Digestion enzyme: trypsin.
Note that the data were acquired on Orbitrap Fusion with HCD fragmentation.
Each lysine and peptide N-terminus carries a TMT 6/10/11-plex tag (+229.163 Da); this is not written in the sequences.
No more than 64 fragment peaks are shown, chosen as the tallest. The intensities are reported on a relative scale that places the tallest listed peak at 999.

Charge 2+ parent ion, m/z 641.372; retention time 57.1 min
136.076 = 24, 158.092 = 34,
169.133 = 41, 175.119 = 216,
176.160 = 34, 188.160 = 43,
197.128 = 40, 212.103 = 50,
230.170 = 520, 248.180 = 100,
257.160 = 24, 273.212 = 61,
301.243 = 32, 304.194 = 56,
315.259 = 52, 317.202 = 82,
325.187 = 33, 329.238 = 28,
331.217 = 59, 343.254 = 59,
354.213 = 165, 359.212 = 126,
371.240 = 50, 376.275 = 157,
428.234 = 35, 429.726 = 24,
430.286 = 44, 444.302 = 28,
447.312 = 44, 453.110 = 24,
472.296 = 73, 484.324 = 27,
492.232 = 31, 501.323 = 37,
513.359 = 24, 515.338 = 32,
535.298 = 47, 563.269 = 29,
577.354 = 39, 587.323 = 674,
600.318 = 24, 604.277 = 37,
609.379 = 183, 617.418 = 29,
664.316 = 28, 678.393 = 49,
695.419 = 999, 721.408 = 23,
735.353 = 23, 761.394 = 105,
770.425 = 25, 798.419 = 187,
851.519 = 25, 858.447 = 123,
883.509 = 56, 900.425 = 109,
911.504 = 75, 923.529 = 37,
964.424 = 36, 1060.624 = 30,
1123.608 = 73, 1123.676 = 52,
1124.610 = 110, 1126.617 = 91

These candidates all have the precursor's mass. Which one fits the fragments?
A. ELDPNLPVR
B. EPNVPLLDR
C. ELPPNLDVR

A (ELDPNLPVR). Looking at matched b and y ions, we get 10 for A, 3 for B and 4 for C.

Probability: 99%
Ions assigned:
ion	m/z
y(1)-NH3	158.092
PV-CO internal	169.133
y(1)	175.119
PV internal	197.128
PN internal	212.103
tag ion	230.170
y(2)-NH3	257.160
PNL internal	325.187
a(1)	331.217
y(3)-NH3	354.213
b(1)	359.212
y(3)	371.240
a(2)	444.302
b(2)	472.296
y(4)	484.324
b(3)	587.323
y(6)-NH3	678.393
y(6)	695.419
a(5)	770.425
b(5)	798.419
a(6)	883.509
b(6)	911.504
y(8)	923.529